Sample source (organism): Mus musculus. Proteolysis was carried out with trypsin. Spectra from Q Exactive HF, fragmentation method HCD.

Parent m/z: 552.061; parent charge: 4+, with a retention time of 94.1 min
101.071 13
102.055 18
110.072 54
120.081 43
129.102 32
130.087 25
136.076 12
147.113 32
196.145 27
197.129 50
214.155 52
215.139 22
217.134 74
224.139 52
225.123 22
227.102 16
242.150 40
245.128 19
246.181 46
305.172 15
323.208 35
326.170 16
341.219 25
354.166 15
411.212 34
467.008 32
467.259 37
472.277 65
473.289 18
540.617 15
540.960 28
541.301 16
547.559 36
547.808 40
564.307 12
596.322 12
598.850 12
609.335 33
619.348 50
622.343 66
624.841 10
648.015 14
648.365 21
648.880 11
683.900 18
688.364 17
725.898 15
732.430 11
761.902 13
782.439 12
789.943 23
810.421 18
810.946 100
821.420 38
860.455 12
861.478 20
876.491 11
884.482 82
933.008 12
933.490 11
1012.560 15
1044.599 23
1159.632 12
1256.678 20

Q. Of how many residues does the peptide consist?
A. Residue count: 20.

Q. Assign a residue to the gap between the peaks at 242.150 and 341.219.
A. Subtraction gives 99.069, which matches the residue mass of valine (V) (99.068).

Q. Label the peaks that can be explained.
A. 147.11 -> y1 +K, 246.18 -> y2 +V, 472.28 -> y4 +PE, 609.34 -> y5 +H, 305.17 -> y5^2+, 821.42 -> y7 +PD, 411.21 -> y7^2+, 725.90 -> y13^2+, 782.44 -> y14^2+ +L, 810.95 -> y15^2+ +G, 884.48 -> y16^2+ +F, 933.01 -> y17^2+ +P, 622.34 -> y17^3+, 467.01 -> y17^4+, 242.15 -> b2 +QL, 341.22 -> b3 +V, 129.10 -> y1-H2O, 130.09 -> y1-NH3, 224.14 -> b2-H2O, 225.12 -> b2-NH3, 323.21 -> b3-H2O, 598.85 -> b11-H2O^2+, 648.88 -> b12-NH3^2+, 683.90 -> b13-H2O^2+, 732.43 -> b14-H2O^2+, 789.94 -> b15-H2O^2+, 101.07 -> a1, 214.16 -> a2, 547.56 -> p-H2O^4+, 547.81 -> p-NH3^4+, 197.13 -> internal VP, 217.13 -> internal PF-CO, 227.10 -> internal PE, 245.13 -> internal PF, 326.17 -> internal PEV, 102.06 -> imm E, 110.07 -> imm H, 120.08 -> imm F, 467.26 -> y17^4+ isotope

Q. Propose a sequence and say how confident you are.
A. QLVPFGLVRFGVAPDHPEVK
Reliability: high, 99%